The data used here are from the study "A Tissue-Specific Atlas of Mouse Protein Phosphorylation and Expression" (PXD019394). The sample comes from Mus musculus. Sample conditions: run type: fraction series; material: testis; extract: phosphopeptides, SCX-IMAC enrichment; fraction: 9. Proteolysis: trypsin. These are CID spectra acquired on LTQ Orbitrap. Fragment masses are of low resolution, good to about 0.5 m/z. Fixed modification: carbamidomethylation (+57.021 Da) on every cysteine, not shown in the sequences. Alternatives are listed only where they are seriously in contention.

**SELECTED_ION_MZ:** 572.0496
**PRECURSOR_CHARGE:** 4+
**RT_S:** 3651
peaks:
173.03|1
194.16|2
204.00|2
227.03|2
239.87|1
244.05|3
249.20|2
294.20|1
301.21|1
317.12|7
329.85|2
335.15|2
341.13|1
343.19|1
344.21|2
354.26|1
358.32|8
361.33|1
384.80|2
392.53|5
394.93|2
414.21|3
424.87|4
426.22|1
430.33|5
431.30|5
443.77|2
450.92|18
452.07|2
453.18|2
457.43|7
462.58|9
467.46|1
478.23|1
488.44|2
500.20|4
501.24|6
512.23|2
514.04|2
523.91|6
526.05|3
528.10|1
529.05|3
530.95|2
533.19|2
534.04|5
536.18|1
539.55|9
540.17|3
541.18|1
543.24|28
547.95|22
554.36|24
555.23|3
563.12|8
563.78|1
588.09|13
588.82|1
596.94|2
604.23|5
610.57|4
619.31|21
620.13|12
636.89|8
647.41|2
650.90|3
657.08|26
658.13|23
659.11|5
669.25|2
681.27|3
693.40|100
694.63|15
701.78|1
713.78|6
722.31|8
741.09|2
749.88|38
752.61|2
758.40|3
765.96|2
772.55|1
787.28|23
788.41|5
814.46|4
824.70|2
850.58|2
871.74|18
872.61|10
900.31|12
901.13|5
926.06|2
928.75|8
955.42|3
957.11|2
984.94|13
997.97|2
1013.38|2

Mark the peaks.
317.12	y(3)
450.92	y(8)²⁺
462.58	b(12)³⁺
539.55	b(9)²⁺ or b(10)-H3PO4²⁺
543.24	y(5)
588.09	b(10)²⁺
604.23	y(11)²⁺
619.31	b(6)-H3PO4 or b(16)³⁺
636.89	b(11)²⁺
657.08	b(17)³⁺
693.40	b(12)²⁺
749.88	b(13)²⁺
787.28	y(7)
788.41	y(7) 13C
871.74	b(15)²⁺
900.31	y(8)
901.13	y(8) 13C
928.75	b(16)²⁺
984.94	b(17)²⁺
1013.38	y(9)

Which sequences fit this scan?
{"KGPRT(+79.97)PS(+79.97)PPPPILEDIILGK": "secure"}